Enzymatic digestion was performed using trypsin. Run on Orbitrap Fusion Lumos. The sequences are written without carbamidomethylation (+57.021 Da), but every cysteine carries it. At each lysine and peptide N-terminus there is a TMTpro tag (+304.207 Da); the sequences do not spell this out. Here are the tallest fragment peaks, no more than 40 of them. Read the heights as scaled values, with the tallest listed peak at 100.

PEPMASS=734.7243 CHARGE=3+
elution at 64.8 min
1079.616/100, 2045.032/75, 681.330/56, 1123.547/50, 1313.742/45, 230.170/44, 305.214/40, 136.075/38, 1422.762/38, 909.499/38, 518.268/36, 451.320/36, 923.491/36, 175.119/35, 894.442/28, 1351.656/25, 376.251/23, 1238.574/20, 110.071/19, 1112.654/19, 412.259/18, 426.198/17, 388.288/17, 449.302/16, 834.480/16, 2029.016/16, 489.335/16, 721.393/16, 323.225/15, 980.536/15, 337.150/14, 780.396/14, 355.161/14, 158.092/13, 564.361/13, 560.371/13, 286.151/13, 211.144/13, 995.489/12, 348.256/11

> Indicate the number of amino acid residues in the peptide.
Number of residues: 16.

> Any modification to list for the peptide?
Modifications to report: none.

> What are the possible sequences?
RNYILDQTNVYGSAQR
Match confidence: 0.99

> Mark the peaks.
136.075 [Y immonium], 158.092 [y1-NH3+], 175.119 [y1+], 286.151 [y2-NH3+], 305.214 [tag ion], 518.268 [y5+], 681.330 [y6+], 721.393 [b3-NH3+], 780.396 [y7+], 834.480 [b4-NH3+], 894.442 [y8+], 995.489 [y9+], 1079.616 [b6+], 1123.547 [y10+], 1238.574 [y11+], 1351.656 [y12+], 1422.762 [b9+]

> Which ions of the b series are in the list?
b6 and b9.